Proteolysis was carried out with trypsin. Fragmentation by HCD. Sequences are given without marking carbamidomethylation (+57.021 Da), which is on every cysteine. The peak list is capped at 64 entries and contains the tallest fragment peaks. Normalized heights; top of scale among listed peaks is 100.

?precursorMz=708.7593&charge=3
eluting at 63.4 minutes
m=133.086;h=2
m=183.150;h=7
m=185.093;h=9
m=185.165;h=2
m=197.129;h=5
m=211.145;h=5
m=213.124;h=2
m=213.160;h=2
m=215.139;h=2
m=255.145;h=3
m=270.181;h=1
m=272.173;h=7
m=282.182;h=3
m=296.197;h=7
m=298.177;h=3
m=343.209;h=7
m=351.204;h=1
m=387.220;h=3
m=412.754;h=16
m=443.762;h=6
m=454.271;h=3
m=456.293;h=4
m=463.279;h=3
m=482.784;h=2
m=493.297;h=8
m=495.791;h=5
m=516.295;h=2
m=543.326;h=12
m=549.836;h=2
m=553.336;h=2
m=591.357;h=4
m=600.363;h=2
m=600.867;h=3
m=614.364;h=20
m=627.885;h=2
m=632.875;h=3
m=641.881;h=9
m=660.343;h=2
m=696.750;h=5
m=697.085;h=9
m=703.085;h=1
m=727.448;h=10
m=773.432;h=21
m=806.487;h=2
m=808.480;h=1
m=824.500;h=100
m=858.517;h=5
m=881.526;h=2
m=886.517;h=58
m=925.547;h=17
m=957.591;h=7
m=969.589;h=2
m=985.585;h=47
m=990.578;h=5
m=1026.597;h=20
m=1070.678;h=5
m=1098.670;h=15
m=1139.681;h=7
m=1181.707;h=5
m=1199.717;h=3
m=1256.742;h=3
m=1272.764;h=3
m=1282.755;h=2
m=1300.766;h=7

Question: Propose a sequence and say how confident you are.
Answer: {"[+42.0106]-AVFRSGLLVLTTPLASLAPR": "99%"}

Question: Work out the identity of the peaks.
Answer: 824.500 [y8], 886.517 [b8], 985.585 [b9], 773.432 [b7], 1026.597 [y10], 614.364 [y6], 925.547 [y9], 412.754 [y8++], 1098.670 [b10], 543.326 [y5], 727.448 [y7], 641.881 [b12-H2O++], 493.297 [b9++], 272.173 [y2], 957.591 [a9], 183.150 [PL-CO internal], 343.209 [y3], 1300.766 [b12], 1139.681 [y11], 443.762 [b8++], 1181.707 [b11-H2O], 211.145 [PL internal], 197.129 [LT-H2O internal], 1070.678 [a10], 858.517 [a8], 591.357 [b11-H2O++], 456.293 [y4], 255.145 [y2-NH3], 1199.717 [b11], 454.271 [y9-H2O++], 463.279 [y9++], 282.182 [PLA internal], 387.220 [b7++], 600.867 [b11++ 13C], 1272.764 [a12], 600.363 [b11++], 215.139 [LT internal], 213.124 [b2], 660.343 [b6], 213.160 [LV internal], 185.165 [LV-CO internal], 516.295 [b4], 549.836 [b10++], 1282.755 [b12-H2O], 806.487 [y8-H2O], 553.336 [PLASLA internal], 703.085 [parent-NH3+++]